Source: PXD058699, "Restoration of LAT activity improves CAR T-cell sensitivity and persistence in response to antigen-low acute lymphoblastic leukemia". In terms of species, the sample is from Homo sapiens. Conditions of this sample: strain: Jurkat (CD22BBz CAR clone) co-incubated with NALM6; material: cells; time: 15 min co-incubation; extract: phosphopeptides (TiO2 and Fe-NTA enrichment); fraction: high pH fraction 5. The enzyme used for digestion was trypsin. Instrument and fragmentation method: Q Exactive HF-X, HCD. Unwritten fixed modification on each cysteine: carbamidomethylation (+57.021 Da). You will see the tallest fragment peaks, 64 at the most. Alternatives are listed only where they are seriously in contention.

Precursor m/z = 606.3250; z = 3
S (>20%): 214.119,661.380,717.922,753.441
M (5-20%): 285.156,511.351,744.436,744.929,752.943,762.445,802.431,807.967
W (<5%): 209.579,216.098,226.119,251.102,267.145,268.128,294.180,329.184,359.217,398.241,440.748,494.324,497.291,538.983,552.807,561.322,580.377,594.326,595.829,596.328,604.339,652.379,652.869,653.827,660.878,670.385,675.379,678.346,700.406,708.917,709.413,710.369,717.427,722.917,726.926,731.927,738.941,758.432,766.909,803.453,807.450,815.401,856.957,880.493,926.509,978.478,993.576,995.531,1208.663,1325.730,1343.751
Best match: NVALLSQLYHS(+79.97)PAR(+6.02)R(+6.02)
Confidence in the match: confident
Precursor error: -0.9 ppm; Share of listed intensity explained: 73%; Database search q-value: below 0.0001; Protein match: ELAV-like protein 1 (ELAVL1, Q15717); Location: 192-206; Taxon: Homo sapiens; Neutral mass: 1815.953 Da
Annotated peaks:
753.441  y13-H3PO4++
717.922  y12-H3PO4++
661.380  y11-H3PO4++
214.119  b2
285.156  b3
802.431  y13++
511.351  y4
717.427  y6-H3PO4
710.369  y11++
766.909  y12++
653.827  y10++
580.377  y5-H3PO4
497.291  y8-H3PO4++
880.493  y7-H3PO4
268.128  b3-NH3
678.346  y5
398.241  b4
561.322  y9-H3PO4++
440.748  y7-H3PO4++
815.401  y6
329.184  internal LSQ
993.576  y8-H3PO4
359.217  y6-H3PO4++
978.478  y7
267.145  b3-H2O
216.098  internal SQ
494.324  y4-NH3